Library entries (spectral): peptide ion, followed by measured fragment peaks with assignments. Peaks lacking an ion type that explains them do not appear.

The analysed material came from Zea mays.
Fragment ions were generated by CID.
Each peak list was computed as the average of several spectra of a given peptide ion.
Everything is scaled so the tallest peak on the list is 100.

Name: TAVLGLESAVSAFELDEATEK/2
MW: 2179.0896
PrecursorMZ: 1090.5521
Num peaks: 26
272.155 20 b3
377.197 18 y3
385.237 21 b4
442.258 28 b5
448.232 16 y4
527.348 19 a6
555.341 60 b6
577.275 22 y5
684.383 68 b7
753.404 24 b8-H2O
771.415 47 b8
824.441 67 b9-H2O
842.449 59 b9
923.509 17 b10-H2O
941.518 100 b10
954.965 29 y18 2+
955.465 39 y18 2+ M+1
1028.548 26 b11
1081.498 56 y9
1081.568 33 b12-H2O
1082.036 32 precursor-NH3 2+
1152.526 37 y10
1239.562 70 y11
1338.624 35 y12
1409.664 19 y13
1496.694 14 y14
Conf.: secure, 99%

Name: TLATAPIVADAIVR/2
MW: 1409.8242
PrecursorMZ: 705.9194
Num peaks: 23
215.135 9 b2
286.169 9 b3
369.206 15 b4-H2O
387.218 7 b4
430.254 5 a5
440.242 19 b5-H2O
458.254 9 b5
458.303 7 y4
477.285 13 y9 2+
512.805 5 y10 2+
537.299 2 b6-H2O
573.327 7 y5
644.362 15 y6
696.902 5 precursor-H2O 2+
697.406 8 precursor-NH3 2+
743.430 21 y7
749.447 2 b8-H2O
856.513 7 y8
953.565 100 y9
1024.601 16 y10
1125.648 15 y11
1196.688 11 y12
1197.691 12 y12 M+1
Conf.: secure, 99%

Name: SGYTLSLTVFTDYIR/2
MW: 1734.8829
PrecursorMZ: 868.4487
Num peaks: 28
308.122 8 b3
391.157 23 b4-H2O
409.164 26 b4
451.259 11 y3
494.251 16 a5
504.239 32 b5-H2O
522.248 35 b5
566.287 17 y4
591.268 30 b6-H2O
609.278 19 b6
667.334 32 y5
694.367 15 a7
704.353 39 b7-H2O
714.889 11 y12 2+
722.362 17 b7
805.396 26 b8-H2O
814.398 91 y6
823.408 19 b8
859.437 28 precursor-H2O 2+
859.931 37 precursor-NH3 2+
904.463 31 b9-H2O
913.469 48 y7
922.480 5 b9
1014.514 100 y8
1127.597 30 y9
1170.610 9 b11
1214.630 68 y10
1327.716 15 y11
Conf.: secure, 99%

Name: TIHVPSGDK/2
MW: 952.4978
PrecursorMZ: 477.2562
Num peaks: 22
209.136 6 internal HV-CO
237.129 7 internal HV
262.135 3 y2
319.156 4 y3
334.182 6 b3-H2O
350.213 2 internal IHV
352.191 32 b3
357.134 6 internal PSGD
370.183 30 y7 2+
406.186 12 y4
407.195 3 y4 M+1
421.219 2 internal HVPS
426.726 5 y8 2+
451.260 15 b4
452.258 3 b4 M+1
468.243 3 precursor-H2O 2+
485.226 12 y5-H2O
503.238 100 y5
602.306 47 y6
692.367 2 b7
739.363 47 y7
807.385 5 b8
Conf.: secure, 99%

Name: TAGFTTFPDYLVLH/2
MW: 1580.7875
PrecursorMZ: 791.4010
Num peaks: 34
230.109 8 b3
269.156 7 y2
288.128 5 internal GFT-H2O
306.139 5 internal GFT
349.181 19 a4
359.165 6 b4-H2O
368.223 7 y3
376.144 4 internal PDY
377.177 12 b4
450.225 6 a5
460.213 13 b5-H2O
461.203 21 internal TFPD
478.222 13 b5
481.306 5 y4
489.228 9 internal PDYL
561.259 18 b6-H2O
579.269 11 b6
588.295 17 internal PDYLV
644.366 11 y5
696.344 6 y12-H2O 2+
696.845 6 y12-H2O 2+ M+1
698.341 6 a7
701.376 15 internal PDYLVL
708.325 19 b7-H2O
726.338 11 b7
759.393 7 y6
782.385 12 precursor-H2O 2+
782.892 18 precursor-H2O 2+ M+1
838.434 5 y7-H2O
856.445 100 y7
1003.512 40 y8
1104.558 31 y9
1205.606 30 y10
1409.689 5 y12
Conf.: secure, 99%